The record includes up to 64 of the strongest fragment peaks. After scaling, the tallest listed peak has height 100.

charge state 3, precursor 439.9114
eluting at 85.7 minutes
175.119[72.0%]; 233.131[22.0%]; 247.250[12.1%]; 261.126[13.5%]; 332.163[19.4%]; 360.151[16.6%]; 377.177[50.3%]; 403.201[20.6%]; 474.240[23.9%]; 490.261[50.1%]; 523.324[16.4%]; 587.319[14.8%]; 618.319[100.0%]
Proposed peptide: M[+15.9949]IAAALLGALSDR, very strong, 99%
Theoretical neutral mass: 1316.7122 Da | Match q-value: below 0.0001 | Precursor neutral mass: 1316.712 Da | Order taken from the database: M1-I2, G8-A9, S11-D12
Labelled peaks:
175.119[72.0%] = y1; 233.131[22.0%] = a2; 247.250[12.1%] = ?; 261.126[13.5%] = b2; 332.163[19.4%] = b3; 360.151[16.6%] = y3-17; 377.177[50.3%] = y3; 403.201[20.6%] = b4; 474.240[23.9%] = b5; 490.261[50.1%] = y4; 523.324[16.4%] = b6-64; 587.319[14.8%] = b6; 618.319[100.0%] = y6

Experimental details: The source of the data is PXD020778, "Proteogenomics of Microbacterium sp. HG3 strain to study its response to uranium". Source species: Microbacterium sp. Digest: trypsin. Data were collected on Q Exactive HF.